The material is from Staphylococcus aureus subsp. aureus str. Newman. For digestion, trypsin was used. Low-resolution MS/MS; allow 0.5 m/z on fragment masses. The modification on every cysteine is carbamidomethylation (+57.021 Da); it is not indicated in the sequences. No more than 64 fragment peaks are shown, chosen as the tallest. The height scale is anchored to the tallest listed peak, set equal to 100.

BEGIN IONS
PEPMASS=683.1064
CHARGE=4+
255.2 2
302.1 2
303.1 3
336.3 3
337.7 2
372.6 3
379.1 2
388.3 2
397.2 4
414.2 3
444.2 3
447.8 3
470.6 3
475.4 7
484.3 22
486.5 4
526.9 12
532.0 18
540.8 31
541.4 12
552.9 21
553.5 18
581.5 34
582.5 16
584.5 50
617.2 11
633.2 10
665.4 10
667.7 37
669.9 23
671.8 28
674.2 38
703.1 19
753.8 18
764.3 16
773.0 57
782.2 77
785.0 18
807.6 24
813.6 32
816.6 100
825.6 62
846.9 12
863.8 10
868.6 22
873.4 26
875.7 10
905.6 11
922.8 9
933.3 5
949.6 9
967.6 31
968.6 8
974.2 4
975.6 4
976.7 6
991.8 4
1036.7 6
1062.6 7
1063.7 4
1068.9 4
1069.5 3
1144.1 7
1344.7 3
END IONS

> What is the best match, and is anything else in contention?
{"EHFPEVEVISGTATAGIPHAAFIAEK(+8.01)": "near certain"}

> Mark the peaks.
{"782.2": "y16^2", "825.6": "y17^2", "773.0": "y23^3 or y16-H2O^2", "584.5": "b10^2", "667.7": "y13^2", "581.5": "y11^2", "813.6": "b16^2", "540.8": "b9^2", "967.6": "b8", "868.6": "b7", "484.3": "b8^2", "552.9": "y10^2", "703.1": "y14^2", "753.8": "y15^2", "785.0": "b15^2", "617.2": "y12^2", "968.6": "b8 iso1", "1062.6": "b9-H2O", "1036.7": "y21-H2O^2", "1063.7": "b9-H2O iso1", "414.2": "b3", "447.8": "y8^2"}

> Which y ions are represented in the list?
y8, y10, y11, y12, y13, y14, y15, y16 and y17.

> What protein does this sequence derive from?
Orotate phosphoribosyltransferase (pyrE, P65916), residues 60 to 85.